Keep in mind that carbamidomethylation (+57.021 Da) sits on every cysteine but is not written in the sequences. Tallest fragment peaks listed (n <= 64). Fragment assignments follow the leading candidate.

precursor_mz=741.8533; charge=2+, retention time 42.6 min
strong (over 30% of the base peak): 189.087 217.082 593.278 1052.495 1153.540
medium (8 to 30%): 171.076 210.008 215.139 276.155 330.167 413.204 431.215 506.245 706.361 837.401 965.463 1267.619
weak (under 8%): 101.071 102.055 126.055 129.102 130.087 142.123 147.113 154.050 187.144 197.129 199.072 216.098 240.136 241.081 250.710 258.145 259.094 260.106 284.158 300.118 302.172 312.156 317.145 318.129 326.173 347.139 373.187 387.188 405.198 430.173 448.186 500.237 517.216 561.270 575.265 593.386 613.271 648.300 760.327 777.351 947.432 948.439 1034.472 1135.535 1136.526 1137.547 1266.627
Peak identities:
147.113: y1
276.155: y2
405.198: y3
506.245: y4
593.278: y5
706.361: y6
837.401: y7
965.463: y8
1052.495: y9
1153.540: y10
1266.627: y11
217.082: b2
330.167: b3
431.215: b4
777.351: b7
129.102: y1-H2O
130.087: y1-NH3
258.145: y2-H2O
387.188: y3-H2O
575.265: y5-H2O
948.439: y8-NH3
1135.535: y10-H2O
199.072: b2-H2O
312.156: b3-H2O
413.204: b4-H2O
500.237: b5-H2O
189.087: a2
302.172: a3
187.144: int. IT-CO
197.129: int. IT-H2O
215.139: int. IT
216.098: int. SQ
241.081: int. EE-H2O
259.094: int. EE
260.106: int. QM
300.118: int. STE-H2O
317.145: int. TSQ
318.129: int. STE
347.139: int. SQM
448.186: int. TSQM
101.071: immonium Q
102.055: immonium E
Leading candidate: SEITSQMISTEEK
Probability: 99%
Close rivals: none close
Mods: none
Elemental formula: C60H103N15O26S
Backbone bonds with an ion: 11 of 12
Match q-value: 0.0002
Source protein: 4-aminobutyrate aminotransferase (gabT, Q185U6)
Position in protein: 4-16
Species: Clostridioides difficile
Precursor neutral mass: 1481.692 Da

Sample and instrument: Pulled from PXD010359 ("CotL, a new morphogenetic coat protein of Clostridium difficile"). Material from Clostridioides difficile 630 was analysed. Conditions of this sample: strain: 630; material: spores; extract: total spore proteins, urea 8 M. Proteolysis was carried out with trypsin. Mass spectrometer: Q Exactive HF. Fragmentation method: HCD.